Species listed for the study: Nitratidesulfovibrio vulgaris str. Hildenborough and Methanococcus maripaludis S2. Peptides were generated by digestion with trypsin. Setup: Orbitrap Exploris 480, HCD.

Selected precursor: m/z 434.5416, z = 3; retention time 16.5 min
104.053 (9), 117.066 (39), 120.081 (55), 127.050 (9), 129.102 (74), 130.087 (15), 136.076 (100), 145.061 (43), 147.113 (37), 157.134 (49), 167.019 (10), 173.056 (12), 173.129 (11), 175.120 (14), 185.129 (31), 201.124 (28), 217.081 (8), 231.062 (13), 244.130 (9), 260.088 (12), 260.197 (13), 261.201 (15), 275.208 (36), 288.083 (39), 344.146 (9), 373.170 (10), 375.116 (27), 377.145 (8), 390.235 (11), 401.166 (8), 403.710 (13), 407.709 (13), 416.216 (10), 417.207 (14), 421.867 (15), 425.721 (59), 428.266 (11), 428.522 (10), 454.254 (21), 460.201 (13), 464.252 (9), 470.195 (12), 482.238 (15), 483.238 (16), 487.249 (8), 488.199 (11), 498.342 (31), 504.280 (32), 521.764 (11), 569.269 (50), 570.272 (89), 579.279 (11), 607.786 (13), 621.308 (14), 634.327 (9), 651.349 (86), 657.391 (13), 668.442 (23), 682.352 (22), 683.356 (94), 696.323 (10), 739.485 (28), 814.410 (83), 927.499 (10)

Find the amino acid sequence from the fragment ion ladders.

The precursor at m/z 434.5416 with charge 3+ has a neutral mass of 1300.603 Da.

y ladder as read from the C-terminus, with water plus a proton (19.018) as the base:
y1 147.113: +128.095 = K
y2 275.208: +128.095 = K
y3 390.235: +115.027 = D
y4 504.280: +114.045 = N
y5 651.349: +147.069 = F
y6 814.410: +163.061 = Y
y7 927.499: +113.089 = L/I
Going from the last y ion to the whole peptide (MH+): 374.11 = unidentified residues

The b-ion series, read from the N-terminus, with a start of 1.007 (one proton):
b2 145.061: +144.054 = a gap, perhaps G + S
b3 260.088: +115.027 = D
b4 375.116: +115.028 = D
b5 488.199: +113.083 = L/I

From these steps alone: <gap 144.054>DDLYFNDKK. L stands for leucine or isoleucine, which have the same mass.

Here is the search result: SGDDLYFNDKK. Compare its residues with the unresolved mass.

144.054 = SG (calculated 144.053)
Peptide mass: 1300.594 Da (calculated).

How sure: very strong, 99%
Marked peaks: {"y1": 147.11, "y2": 275.21, "y3": 390.24, "y4": 504.28, "y5": 651.35, "y6": 814.41, "y6 2+": 407.71, "y7": 927.50, "y7 2+": 464.25, "y8 2+": 521.76, "y9 2+": 579.28, "y10 2+": 607.79, "b2": 145.06, "b3": 260.09, "b4": 375.12, "b5": 488.20, "y1-H2O": 129.10, "y1-NH3": 130.09, "y4-NH3": 487.25, "y4-NH3 2+": 244.13, "y9-H2O 2+": 570.27, "b2-H2O": 127.05, "a2": 117.07, "internal GD": 173.06, "internal DD": 231.06, "internal GDD": 288.08, "internal DDL": 344.15, "internal FND": 377.15, "internal GDDL": 401.17, "immonium F": 120.08, "immonium Y": 136.08}